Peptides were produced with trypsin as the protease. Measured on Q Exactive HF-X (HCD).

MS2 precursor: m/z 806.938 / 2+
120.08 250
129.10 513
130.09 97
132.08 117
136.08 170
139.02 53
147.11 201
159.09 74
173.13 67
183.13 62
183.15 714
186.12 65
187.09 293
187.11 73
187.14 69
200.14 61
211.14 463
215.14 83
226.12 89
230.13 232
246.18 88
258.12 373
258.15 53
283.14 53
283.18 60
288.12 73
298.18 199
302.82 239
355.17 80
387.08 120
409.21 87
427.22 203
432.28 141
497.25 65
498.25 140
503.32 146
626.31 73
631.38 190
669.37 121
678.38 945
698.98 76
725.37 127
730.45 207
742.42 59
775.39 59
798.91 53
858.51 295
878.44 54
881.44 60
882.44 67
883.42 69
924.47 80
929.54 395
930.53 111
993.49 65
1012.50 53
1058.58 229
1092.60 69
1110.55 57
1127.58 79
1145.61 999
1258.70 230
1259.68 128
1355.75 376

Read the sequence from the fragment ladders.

The uncharged mass of the precursor at m/z 806.938 (2+) is 1611.861 Da.

y series, C-terminal residue first, counted from water plus a proton (19.018):
y1 147.11: +128.09 = K
y2 246.18: +99.07 = V
y4 432.28: +186.10 = a gap, perhaps S + V
y5 503.32: +71.04 = A
y6 631.38: +128.06 = Q
y7 730.45: +99.07 = V
y8 858.51: +128.06 = Q
y9 929.54: +71.03 = A
y10 1058.58: +129.04 = E
y11 1145.61: +87.03 = S
y12 1258.70: +113.09 = L/I
y13 1355.75: +97.05 = P
MH+ exceeds the last y ion by 257.12, corresponding to a gap, perhaps A + W, or E + K, or E + Q

Starting from a proton (1.007), the b series reads from the N-terminus:
b2 258.12: +257.11 = a gap, perhaps A + W, or E + Q
b3 355.17: +97.05 = P
b ion 883.42: +528.25 = a gap, left open
b ion 1110.55: +227.13 = a gap, perhaps A + R, or L/I + N, or Q + V

Sequence with mass gaps: <257.11>PLSEAQVQA<186.10>VK. Any L could be I.

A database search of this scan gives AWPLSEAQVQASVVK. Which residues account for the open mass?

The gap of 257.11 is AW, calculated 257.116.
The gap of 186.10 is SV, calculated 186.100.
The peptide's calculated mass is 1611.862 Da.

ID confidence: confident, 99%
Peaks accounted for: {"y1-H2O": 129.10, "y1-NH3": 130.09, "y1": 147.11, "imm(W)": 159.09, "int PL-CO": 183.15, "int PL": 211.14, "a2": 230.13, "y2": 246.18, "b2": 258.12, "int SEA": 288.12, "int PLS": 298.18, "b3": 355.17, "int PLSE": 427.22, "y4": 432.28, "int PLSEA": 498.25, "y5": 503.32, "int PLSEAQ": 626.31, "y6": 631.38, "y13-H2O++": 669.37, "y13++": 678.38, "y7": 730.45, "y8": 858.51, "b8": 883.42, "y9": 929.54, "y10": 1058.58, "b10": 1110.55, "y11": 1145.61, "y12": 1258.70, "y13": 1355.75}